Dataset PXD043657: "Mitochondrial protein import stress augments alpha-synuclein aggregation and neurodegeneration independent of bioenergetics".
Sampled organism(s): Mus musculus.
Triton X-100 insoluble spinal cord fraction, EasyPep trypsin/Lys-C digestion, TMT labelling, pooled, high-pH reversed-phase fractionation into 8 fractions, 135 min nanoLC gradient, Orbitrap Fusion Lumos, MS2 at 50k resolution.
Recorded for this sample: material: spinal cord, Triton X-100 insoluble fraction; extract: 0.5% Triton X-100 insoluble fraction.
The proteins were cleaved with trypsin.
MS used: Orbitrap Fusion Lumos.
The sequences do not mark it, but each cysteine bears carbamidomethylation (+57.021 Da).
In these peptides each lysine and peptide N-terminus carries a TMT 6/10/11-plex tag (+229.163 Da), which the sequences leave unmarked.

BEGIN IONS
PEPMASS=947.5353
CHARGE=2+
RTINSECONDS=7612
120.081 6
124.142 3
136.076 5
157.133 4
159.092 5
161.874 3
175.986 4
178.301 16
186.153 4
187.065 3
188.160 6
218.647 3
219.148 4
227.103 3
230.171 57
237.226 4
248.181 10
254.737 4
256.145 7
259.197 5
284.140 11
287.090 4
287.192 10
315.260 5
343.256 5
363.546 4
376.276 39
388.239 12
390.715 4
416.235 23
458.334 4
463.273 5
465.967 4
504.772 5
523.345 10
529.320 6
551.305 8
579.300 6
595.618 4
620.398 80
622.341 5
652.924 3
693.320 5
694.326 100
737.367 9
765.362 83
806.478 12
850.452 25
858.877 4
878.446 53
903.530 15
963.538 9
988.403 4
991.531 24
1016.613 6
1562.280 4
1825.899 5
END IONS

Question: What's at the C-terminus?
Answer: K (lysine).

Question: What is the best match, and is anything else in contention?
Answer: GEYDALLPWPFK, probability 99%

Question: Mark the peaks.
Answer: 376.28 [y_1]; 523.35 [y_2]; 620.40 [y_3]; 806.48 [y_4]; 903.53 [y_5]; 1016.61 [y_6]; 287.19 [b_1]; 416.24 [b_2]; 579.30 [b_3]; 694.33 [b_4]; 765.36 [b_5]; 878.45 [b_6]; 991.53 [b_7]; 259.20 [a_1]; 388.24 [a_2]; 551.31 [a_3]; 737.37 [a_5]; 850.45 [a_6]; 963.54 [a_7]; 256.15 [internal-PW-CO]; 284.14 [internal-PW]; 120.08 [immonium F]; 136.08 [immonium Y]; 159.09 [immonium W]; 230.17 [tag ion]

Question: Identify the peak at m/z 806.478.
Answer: Peak at m/z 806.478, assigned y_4: the last 4 residues (WPFK), charge 1+.